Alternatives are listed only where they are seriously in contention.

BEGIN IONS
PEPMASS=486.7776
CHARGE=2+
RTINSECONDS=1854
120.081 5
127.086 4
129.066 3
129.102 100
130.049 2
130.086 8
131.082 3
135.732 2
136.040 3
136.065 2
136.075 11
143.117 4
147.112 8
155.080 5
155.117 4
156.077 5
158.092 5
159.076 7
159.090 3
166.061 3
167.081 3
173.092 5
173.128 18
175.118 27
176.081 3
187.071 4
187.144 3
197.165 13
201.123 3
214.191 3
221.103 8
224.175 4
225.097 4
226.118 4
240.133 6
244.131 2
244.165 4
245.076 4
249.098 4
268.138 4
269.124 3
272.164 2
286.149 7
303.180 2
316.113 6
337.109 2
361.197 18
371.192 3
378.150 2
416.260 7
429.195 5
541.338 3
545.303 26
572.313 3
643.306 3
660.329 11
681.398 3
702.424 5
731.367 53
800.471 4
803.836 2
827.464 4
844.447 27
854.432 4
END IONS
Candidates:
1) KIADEIQR, confident, 99%
PTMs: none
Calculated monoisotopic mass: 971.5400 Da
Precursor error: +0.7 ppm
Matched intensity: 37%
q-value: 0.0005
Residues the ladder does not order: none
Annotation: y1-NH3 158.092; y1 175.118; a2 214.191; b2-H2O 224.175; y2-NH3 286.149; y2 303.180; ADE internal 316.113; EIQ internal 371.192; y3 416.260; IADE internal 429.195; y4 545.303; y5-NH3 643.306; y5 660.329; y6 731.367; y7 844.447

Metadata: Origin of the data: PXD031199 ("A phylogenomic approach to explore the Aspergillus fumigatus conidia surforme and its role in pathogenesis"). Recorded for this sample: material: conidial surface peptides (trypsin shaving); medium: potato dextrose agar. The protease used was trypsin. Acquisition instrument: Q Exactive HF.